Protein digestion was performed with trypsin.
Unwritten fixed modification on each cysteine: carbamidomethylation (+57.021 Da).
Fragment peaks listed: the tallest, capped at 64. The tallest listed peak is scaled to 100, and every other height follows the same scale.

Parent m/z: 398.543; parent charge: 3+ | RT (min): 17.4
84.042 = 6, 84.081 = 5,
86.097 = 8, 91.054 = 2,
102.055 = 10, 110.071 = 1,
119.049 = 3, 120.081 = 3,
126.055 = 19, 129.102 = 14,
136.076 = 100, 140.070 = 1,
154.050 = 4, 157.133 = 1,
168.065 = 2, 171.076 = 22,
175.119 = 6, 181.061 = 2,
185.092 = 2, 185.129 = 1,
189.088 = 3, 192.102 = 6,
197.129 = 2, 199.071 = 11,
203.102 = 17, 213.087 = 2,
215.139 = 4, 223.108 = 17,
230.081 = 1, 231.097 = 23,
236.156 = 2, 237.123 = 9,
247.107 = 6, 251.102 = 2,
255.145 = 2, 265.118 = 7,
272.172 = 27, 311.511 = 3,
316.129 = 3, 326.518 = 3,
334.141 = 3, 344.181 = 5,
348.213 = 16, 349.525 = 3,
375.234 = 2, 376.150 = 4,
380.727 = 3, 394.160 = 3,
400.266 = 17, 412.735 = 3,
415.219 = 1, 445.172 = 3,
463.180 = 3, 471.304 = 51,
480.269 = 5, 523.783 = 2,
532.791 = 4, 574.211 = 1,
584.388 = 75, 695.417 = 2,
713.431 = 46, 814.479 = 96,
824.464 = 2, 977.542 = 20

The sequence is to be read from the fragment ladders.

The precursor ion at m/z 398.543 carries charge 3+, so its neutral mass is 1192.607 Da.

Here is the y series, read from the C-terminus and starting from water plus a proton (19.018):
y1 175.119: +156.101 = R
y2 272.172: +97.053 = P
y3 400.266: +128.094 = K
y4 471.304: +71.038 = A
y5 584.388: +113.084 = L/I
y6 713.431: +129.043 = E
y7 814.479: +101.048 = T
y8 977.542: +163.063 = Y
Intact peptide (MH+) less the final y ion: 216.07 = a gap consistent with D + T, or E + S

Putting the steps together: [216.07 Da]YTELAKPR. This is not a full sequence. L stands for leucine or isoleucine, which have the same mass.

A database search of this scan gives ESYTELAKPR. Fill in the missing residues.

216.07 = ES (calculated 216.075)
Total: 1192.609 Da calculated, 1192.607 Da from the precursor.

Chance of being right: 99%
Annotation:
Imm-K-NH3 84.081
Imm-L/I 86.097
a1 102.055
Imm-Y 136.076
internal LA-CO 157.133
y1 175.119
internal LA 185.129
a2 189.088
b2-H2O 199.071
internal TE-CO 203.102
internal TE-H2O 213.087
internal SY-CO 223.108
internal TE 231.097
y4^2 236.156
internal YT-CO 237.123
internal YT-H2O 247.107
internal SY 251.102
y2-NH3 255.145
internal YT 265.118
y2 272.172
y8^3 326.518
internal TEL 344.181
y6-H2O^2 348.213
internal YTE-H2O 376.150
internal YTE 394.160
y3 400.266
internal TELA 415.219
b4-H2O 463.180
y4 471.304
y8-H2O^2 480.269
y9-H2O^2 523.783
y9^2 532.791
y5 584.388
y6-H2O 695.417
y6 713.431
y7 814.479
y8 977.542